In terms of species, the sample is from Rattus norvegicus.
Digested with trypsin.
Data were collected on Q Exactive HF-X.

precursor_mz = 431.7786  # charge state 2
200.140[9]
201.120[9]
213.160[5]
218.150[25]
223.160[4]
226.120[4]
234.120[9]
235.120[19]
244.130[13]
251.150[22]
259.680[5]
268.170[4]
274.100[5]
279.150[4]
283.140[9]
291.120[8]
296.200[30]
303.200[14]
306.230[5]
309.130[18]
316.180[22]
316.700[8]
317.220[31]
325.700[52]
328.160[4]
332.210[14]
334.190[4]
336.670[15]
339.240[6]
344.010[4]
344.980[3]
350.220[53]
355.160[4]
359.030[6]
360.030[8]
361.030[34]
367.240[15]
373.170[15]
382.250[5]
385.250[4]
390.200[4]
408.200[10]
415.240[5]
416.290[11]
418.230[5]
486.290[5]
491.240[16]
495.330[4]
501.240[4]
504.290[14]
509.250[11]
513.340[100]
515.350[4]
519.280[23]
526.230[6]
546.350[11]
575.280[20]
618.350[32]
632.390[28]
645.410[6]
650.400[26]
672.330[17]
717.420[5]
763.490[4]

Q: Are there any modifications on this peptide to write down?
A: None.

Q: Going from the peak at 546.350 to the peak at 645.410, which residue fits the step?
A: The gap comes to 99.060. The residue that fits is valine (V), residue mass 99.068.

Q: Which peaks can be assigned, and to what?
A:
y2-H2O	200.140
y2-NH3	201.120
b2	213.160
y2	218.150
PVV internal	296.200
y3	317.220
y6++	325.700
b3-H2O	332.210
HPV internal	334.190
b3	350.220
y7++	382.250
y4	416.290
y5	513.340
b5	546.350
b6	645.410
y6	650.400
y7	763.490

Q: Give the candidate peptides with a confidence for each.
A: {"VLHPVVAK": 0.99}

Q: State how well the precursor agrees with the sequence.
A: The expected m/z is 431.7791, making the error -1.1 ppm.

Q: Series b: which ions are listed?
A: b2, b3, b5 and b6.

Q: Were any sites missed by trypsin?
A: Zero missed sites.